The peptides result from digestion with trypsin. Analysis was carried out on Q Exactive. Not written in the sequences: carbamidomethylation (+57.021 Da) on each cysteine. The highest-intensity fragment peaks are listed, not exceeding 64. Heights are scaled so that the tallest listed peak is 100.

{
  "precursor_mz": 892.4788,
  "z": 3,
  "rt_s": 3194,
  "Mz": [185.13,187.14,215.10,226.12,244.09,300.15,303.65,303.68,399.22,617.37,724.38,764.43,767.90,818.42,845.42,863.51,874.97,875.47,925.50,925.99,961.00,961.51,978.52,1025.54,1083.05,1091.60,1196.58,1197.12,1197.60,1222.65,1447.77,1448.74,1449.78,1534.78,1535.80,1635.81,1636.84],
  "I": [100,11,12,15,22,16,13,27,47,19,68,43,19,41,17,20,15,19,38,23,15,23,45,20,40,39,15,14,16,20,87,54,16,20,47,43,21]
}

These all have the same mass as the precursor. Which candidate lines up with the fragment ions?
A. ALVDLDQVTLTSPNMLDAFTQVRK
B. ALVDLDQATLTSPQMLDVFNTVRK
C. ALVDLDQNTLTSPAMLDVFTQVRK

B, that is, ALVDLDQATLTSPQMLDVFNTVRK. Count of matched b and y ions: 3 for A, 16 for B and 3 for C.

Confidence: very strong, 99%
Interpreted peaks: 617.37 y5 | 764.43 y6 | 863.51 y7 | 978.52 y8 | 1091.60 y9 | 1222.65 y10 | 1447.77 y12 | 724.38 y12^2 | 1534.78 y13 | 767.90 y13^2 | 1635.81 y14 | 818.42 y14^2 | 874.97 y15^2 | 925.50 y16^2 | 961.00 y17^2 | 1196.58 y21^2 | 185.13 b2 | 399.22 b4 | 961.51 y8-NH3 | 215.10 internal VD | 226.12 internal PQ | 244.09 internal DQ | 875.47 y15^2 13C